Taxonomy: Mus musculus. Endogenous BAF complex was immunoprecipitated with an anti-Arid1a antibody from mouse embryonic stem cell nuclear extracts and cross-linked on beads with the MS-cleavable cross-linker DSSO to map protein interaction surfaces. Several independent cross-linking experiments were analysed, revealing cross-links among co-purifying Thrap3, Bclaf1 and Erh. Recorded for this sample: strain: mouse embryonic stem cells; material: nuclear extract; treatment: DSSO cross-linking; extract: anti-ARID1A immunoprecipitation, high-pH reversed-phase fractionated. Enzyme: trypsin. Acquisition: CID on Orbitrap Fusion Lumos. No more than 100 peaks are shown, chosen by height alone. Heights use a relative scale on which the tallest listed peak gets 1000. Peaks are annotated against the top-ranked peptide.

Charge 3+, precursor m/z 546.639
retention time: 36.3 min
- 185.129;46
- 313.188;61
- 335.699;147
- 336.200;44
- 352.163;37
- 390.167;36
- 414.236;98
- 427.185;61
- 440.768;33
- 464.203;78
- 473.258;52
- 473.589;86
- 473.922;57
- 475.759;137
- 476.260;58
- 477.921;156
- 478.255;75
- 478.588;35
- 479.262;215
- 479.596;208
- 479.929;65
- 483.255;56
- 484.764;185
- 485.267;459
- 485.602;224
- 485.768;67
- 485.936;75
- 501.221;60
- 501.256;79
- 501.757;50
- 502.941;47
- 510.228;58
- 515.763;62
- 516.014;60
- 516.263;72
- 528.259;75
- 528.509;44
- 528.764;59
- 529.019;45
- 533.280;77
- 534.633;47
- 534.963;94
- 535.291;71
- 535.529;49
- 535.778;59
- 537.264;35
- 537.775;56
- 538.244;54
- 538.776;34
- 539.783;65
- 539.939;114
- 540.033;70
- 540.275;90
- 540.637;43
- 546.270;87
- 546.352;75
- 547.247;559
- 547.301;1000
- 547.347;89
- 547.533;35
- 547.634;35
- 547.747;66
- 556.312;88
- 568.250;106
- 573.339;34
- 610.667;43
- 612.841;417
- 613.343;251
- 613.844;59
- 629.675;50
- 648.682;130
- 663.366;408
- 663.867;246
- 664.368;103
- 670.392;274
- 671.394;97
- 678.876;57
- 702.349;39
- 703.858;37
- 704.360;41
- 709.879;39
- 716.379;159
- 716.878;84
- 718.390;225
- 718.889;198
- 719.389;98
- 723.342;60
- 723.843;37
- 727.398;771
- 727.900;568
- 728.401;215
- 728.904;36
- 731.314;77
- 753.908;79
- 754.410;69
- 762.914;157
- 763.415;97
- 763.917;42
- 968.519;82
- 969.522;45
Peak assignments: y5 573.339, y6 670.392, y6++ 335.699, y11++ 612.841, y12++ 663.366, y13++ 727.398, y13+++ 485.267, y14++ 762.914, b2 185.129, b3 313.188, b4 414.236, b9 968.519, b9++ 484.764, y5-NH3 556.312, y13-H2O++ 718.390, y14-H2O++ 753.908, b9-H2O++ 475.759, precursor-H2O+++ 540.637, y6++ isotope 336.200, b9-H2O++ isotope 476.260, y13+++ isotope 485.602, y13+++ 2nd isotope 485.936, y11++ isotope 613.343, y11++ 2nd isotope 613.844, y12++ isotope 663.867, y12++ 2nd isotope 664.368, y6 isotope 671.394, y13-H2O++ isotope 718.889, y13-H2O++ 2nd isotope 719.389, y13++ isotope 727.900, y13++ 2nd isotope 728.401, y13++ 3rd isotope 728.904, y14-H2O++ isotope 754.410, y14++ isotope 763.415, y14++ 2nd isotope 763.917, b9 isotope 969.522
Hits:
  IAQTPVRSDPSLTPR (confidence 99%)
Mods: none; Chemical formula: C70H120N22O23; Backbone bonds with an ion: 6 of 14; Source protein: PHD and RING finger domain-containing protein 1 (Phrf1, A6H619); Residues: 600-614; Protein's organism: Mus musculus; Stretches of unproven order: P5-D9, S11-R15